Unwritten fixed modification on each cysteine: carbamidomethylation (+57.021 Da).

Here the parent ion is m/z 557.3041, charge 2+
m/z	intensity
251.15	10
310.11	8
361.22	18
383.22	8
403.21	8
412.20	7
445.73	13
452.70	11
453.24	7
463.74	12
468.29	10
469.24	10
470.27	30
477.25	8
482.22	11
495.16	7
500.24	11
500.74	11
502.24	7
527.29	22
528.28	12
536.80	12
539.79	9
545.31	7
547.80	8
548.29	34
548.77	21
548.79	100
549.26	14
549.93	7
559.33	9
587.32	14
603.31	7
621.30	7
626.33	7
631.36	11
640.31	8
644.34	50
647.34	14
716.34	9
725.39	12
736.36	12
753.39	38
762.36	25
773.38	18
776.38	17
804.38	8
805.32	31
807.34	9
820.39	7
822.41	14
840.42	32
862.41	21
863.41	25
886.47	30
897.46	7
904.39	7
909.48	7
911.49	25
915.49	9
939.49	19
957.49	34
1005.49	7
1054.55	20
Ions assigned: y3 +SVR at 361.22; y5 +PE at 587.32; y6 +G at 644.34; y7 +E at 773.38; y8 +I at 886.47; y9 +A at 957.49; b4 at 470.27; b5 +G at 527.29; b7 +PE at 753.39; b8 +S at 840.42; b9 +V at 939.49; y6-H2O at 626.33; b4-NH3 at 453.24; b7-NH3 at 736.36; b8-H2O at 822.41; b8-NH3²⁺ at 412.20; a7 at 725.39; a9 at 911.49; precursor-H2O²⁺ at 548.29; precursor-NH3²⁺ at 548.79
Putative IDs: {"RAIEGPESVR": "very strong, 99%"}
Elemental formula: C46H80N16O16 | Monoisotopic mass: 1112.5938 Da | Explained intensity: 51% | Bonds covered: 8 of 9 | Neutral mass: 1112.594 Da

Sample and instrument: Taxon: Adineta vaga. Sample details: material: whole animal soluble protein extract. The proteins underwent trypsin digestion. The mass spectrometer was timsTOF Pro.